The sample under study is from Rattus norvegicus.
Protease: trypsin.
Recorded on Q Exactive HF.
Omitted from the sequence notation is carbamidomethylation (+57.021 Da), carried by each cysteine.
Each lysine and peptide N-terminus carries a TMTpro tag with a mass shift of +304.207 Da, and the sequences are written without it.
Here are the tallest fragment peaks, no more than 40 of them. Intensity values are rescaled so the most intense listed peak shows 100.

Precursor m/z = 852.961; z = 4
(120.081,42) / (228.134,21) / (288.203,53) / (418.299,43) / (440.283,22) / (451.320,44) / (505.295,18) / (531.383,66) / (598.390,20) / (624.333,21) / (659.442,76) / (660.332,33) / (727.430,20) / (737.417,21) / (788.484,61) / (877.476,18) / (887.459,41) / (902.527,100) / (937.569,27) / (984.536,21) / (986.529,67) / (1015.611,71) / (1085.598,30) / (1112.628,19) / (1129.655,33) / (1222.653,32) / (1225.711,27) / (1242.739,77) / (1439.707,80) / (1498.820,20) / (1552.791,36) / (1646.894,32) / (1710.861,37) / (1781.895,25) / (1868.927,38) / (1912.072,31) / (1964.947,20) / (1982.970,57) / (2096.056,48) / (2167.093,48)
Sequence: IIQENLNLALNSASAIGCHVVNIGAEDLR
Confidence in the match: 0.99
Molecular formula: C140[13C]7H247N41[15N]2O47S; Theoretical neutral mass: 3407.8156 Da; Bond coverage: 21 of 28
Ion assignments: b5 = 902.527, y13 = 1439.707, b8 = 1242.739, b3 = 659.442, b6 = 1015.611, y9 = 986.529, b2 = 531.383, b4 = 788.484, y19 = 1982.970, y2 = 288.203, y21 = 2167.093, y20 = 2096.056, b1 = 418.299, y8 = 887.459, y18 = 1868.927, y16 = 1710.861, y14 = 1552.791, y6 = 660.332, b7 = 1129.655, y11 = 1222.653, y10 = 1085.598, b8-NH3 = 1225.711, y17 = 1781.895, NL internal = 228.134, y19-H2O = 1964.947, b7-NH3 = 1112.628